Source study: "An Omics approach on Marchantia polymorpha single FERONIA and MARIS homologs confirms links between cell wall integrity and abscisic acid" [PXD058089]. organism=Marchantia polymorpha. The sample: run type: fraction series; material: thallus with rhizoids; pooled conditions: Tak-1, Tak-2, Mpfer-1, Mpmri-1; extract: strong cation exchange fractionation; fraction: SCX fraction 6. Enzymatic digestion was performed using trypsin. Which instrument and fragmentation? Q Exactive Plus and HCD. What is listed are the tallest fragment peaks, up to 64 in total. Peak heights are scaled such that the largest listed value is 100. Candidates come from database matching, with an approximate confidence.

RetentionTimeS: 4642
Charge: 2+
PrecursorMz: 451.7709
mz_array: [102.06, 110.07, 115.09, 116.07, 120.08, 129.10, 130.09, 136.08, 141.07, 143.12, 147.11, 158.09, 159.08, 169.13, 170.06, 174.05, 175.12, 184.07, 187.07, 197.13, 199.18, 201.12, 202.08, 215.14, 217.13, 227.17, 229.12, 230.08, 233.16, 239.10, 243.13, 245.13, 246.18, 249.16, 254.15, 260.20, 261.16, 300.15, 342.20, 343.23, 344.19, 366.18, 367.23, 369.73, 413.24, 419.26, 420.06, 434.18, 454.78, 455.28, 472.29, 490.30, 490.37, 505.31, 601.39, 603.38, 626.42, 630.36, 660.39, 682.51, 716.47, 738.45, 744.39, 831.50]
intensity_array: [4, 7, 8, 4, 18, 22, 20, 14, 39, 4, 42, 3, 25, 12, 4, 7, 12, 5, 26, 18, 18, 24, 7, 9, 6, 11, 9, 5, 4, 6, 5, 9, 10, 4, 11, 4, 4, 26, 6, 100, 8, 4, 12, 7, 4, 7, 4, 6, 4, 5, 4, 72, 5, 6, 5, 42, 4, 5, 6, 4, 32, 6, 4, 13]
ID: ADLLFPVK (near certain)
PTMs: none; Elemental formula: C44H71N9O11; Monoisotopic mass: 901.5273 Da; Precursor error: -0.1 ppm; Cleavages seen: 7 of 7; Residues the ladder does not order: none
Peak labels:
* 120.08 = F immonium
* 129.10 = y1-H2O
* 130.09 = y1-NH3
* 147.11 = y1
* 159.08 = a2
* 169.13 = int PV-CO
* 187.07 = b2
* 197.13 = int PV
* 199.18 = int LL-CO
* 201.12 = int DL-CO
* 217.13 = int FP-CO
* 227.17 = int LL
* 229.12 = int DL
* 233.16 = int LF-CO
* 245.13 = int FP
* 246.18 = y2
* 261.16 = int LF
* 300.15 = b3
* 342.20 = int DLL
* 343.23 = y3
* 344.19 = int FPV
* 413.24 = b4
* 472.29 = y4-H2O
* 490.30 = y4
* 603.38 = y5
* 716.47 = y6
* 831.50 = y7